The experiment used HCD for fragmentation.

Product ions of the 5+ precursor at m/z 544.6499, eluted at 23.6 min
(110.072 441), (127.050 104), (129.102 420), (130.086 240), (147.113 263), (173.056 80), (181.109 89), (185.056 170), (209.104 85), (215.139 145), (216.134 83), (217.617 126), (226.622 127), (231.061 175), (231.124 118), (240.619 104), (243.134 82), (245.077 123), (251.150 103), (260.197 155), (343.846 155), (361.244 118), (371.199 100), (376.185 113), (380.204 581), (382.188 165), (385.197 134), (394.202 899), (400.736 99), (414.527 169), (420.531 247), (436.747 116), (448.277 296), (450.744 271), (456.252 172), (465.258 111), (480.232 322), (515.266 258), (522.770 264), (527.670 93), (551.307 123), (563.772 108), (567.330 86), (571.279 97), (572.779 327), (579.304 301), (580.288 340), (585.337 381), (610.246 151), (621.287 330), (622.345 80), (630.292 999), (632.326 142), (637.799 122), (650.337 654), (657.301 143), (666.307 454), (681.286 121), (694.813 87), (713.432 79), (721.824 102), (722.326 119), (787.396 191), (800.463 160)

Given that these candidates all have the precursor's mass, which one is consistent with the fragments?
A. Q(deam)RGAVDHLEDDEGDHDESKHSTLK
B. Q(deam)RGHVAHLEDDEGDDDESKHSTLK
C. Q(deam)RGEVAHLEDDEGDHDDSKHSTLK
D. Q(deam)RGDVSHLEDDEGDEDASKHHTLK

Q(deam)RGHVAHLEDDEGDDDESKHSTLK, labeled B. The number of matched b and y ions is 10 for A, 27 for B, 9 for C and 3 for D.

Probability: 99%
Fragment ions: 147.113 = y1, 260.197 = y2, 361.244 = y3, 448.277 = y4, 585.337 = y5, 713.432 = y6, 800.463 = y7, 400.736 = y7++, 465.258 = y8++, 522.770 = y9++, 580.288 = y10++, 637.799 = y11++, 666.307 = y12++, 480.232 = b4, 240.619 = b4++, 579.304 = b5, 650.337 = b6, 787.396 = b7, 394.202 = b7++, 450.744 = b8++, 515.266 = b9++, 343.846 = b9+++, 572.779 = b10++, 382.188 = b10+++, 630.292 = b11++, 420.531 = b11+++, 694.813 = b12++, 129.102 = y1-H2O, 130.086 = y1-NH3, 567.330 = y5-H2O, 456.252 = y8-H2O++, 571.279 = y10-H2O++, 657.301 = y12-H2O++, 721.824 = y13-H2O++, 632.326 = b6-H2O, 385.197 = b7-H2O++, 563.772 = b10-H2O++, 621.287 = b11-H2O++, 551.307 = a5, 622.345 = a6, 173.056 = internal GD, 181.109 = internal AH-CO, 209.104 = internal AH, 215.139 = internal TL, 216.134 = internal SK, 231.061 = internal DD, 243.134 = internal LE, 245.077 = internal ED, 251.150 = internal HL, 110.072 = imm. H, 722.326 = y13-H2O++ isotope